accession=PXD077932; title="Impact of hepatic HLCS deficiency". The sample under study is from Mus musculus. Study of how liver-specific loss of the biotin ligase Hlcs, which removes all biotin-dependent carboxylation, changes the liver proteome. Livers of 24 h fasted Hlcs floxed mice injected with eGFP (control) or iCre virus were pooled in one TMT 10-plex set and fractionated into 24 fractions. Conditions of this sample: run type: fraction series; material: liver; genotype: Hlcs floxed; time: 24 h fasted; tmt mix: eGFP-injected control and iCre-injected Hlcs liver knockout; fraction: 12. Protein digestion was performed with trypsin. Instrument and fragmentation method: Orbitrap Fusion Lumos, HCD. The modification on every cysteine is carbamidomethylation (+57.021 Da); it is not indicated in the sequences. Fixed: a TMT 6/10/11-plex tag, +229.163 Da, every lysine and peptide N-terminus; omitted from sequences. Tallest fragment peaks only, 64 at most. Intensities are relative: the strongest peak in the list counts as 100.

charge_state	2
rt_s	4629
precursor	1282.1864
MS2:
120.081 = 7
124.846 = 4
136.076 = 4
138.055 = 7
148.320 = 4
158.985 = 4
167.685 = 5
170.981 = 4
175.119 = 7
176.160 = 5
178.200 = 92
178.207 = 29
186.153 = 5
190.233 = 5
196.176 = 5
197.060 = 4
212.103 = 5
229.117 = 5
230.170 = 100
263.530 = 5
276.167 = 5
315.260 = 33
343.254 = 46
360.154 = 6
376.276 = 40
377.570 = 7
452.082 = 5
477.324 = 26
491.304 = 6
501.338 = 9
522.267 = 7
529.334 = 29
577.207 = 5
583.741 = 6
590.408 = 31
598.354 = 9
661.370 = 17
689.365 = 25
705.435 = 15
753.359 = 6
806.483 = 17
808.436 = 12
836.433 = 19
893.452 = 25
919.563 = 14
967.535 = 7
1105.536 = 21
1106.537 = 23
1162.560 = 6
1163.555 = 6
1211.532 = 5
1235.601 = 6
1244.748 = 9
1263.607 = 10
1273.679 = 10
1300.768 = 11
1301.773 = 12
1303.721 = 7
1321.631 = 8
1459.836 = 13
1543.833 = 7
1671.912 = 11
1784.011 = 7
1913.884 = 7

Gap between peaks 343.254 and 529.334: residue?
A residue mass of 186.079, that of tryptophan (W), matches the observed gap of 186.080.

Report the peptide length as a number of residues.
The peptide has 19 residues.

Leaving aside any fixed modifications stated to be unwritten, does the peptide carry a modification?
The answer is no.

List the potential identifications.
1. IWCFGPDGTGPNILTDITK | very high

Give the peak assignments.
{"376.276": "y1", "477.324": "y2", "590.408": "y3", "705.435": "y4", "806.483": "y5", "919.563": "y6", "1300.768": "y10", "343.254": "b1", "529.334": "b2", "689.365": "b3", "836.433": "b4", "893.452": "b5", "1105.536": "b7", "1162.560": "b8", "1263.607": "b9", "315.260": "a1", "501.338": "a2", "661.370": "a3", "808.436": "a4", "1235.601": "a9", "1273.679": "precursor-NH3^2+", "212.103": "int. PN", "229.117": "int. DI", "120.081": "imm. F", "230.170": "intact tag", "1106.537": "b7 iso1", "1163.555": "b8 iso1", "1301.773": "y10 iso1"}

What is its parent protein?
Elongation factor 2 (Eef2, P58252), residues 649 to 667.

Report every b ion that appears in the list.
b1, b2, b3, b4, b5, b7, b8 and b9.